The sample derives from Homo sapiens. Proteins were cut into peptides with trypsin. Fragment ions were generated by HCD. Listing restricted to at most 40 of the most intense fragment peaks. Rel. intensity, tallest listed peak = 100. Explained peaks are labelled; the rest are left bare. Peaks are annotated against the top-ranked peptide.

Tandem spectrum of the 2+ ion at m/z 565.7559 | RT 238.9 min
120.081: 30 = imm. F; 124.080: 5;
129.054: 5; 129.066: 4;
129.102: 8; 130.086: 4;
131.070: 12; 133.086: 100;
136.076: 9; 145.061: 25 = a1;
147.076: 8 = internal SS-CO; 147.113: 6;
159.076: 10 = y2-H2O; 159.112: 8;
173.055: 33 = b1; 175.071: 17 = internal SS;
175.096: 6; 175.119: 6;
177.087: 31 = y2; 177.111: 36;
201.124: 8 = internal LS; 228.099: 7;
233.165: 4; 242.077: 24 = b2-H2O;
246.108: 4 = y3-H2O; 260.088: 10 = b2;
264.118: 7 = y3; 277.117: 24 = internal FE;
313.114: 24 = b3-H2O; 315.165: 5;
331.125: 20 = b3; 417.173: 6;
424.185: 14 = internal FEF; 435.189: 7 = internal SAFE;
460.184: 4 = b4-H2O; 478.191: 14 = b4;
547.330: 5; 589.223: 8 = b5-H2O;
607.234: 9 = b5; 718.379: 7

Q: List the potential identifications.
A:
1. [Carbamyl]-ESAFEFLSSA 0.90